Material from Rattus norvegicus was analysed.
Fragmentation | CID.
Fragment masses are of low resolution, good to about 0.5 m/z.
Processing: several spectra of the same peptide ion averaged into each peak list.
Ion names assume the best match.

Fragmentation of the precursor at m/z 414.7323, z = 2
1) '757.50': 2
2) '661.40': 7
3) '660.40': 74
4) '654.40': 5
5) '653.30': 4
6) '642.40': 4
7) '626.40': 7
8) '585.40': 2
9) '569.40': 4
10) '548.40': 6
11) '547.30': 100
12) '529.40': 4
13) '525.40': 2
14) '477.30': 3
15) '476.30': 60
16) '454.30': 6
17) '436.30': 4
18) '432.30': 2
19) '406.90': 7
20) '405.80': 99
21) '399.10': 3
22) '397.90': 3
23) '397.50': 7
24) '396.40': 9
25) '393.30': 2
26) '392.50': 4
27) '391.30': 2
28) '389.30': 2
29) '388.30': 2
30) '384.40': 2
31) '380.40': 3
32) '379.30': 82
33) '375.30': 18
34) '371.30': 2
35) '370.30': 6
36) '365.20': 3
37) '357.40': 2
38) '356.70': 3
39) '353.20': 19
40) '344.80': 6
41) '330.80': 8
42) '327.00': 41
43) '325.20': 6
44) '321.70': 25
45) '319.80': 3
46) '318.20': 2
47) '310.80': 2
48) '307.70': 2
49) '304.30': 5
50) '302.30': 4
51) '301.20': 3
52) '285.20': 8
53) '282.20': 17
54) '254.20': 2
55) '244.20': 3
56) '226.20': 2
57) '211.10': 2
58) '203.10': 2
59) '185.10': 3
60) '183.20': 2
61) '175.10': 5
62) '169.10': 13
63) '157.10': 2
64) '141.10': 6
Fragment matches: 547.30 -> y5; 405.80 -> precursor-H2O 2+; 379.30 -> y7 2+; 660.40 -> y6; 476.30 -> y4; 321.70 -> y6-H2O 2+; 353.20 -> b4; 375.30 -> y3; 282.20 -> b3; 169.10 -> b2; 626.40 -> a7; 661.40 -> y6 iso1; 548.40 -> y5 iso1; 141.10 -> a2; 454.30 -> b5; 654.40 -> b7; 175.10 -> y1; 304.30 -> y2; 529.40 -> y5-H2O; 642.40 -> y6-H2O; 436.30 -> b5-H2O; 477.30 -> y4 iso1; 254.20 -> a3; 757.50 -> y7
Potential peptides:
1. APIATAER (99%)
Modifications: none | Chemical formula: C35H61N11O12 | Matched intensity: 77% | Backbone bonds with an ion: 7 of 7 | Protein match: Protein kinase C-binding protein NELL2 (Nell2, Q62918)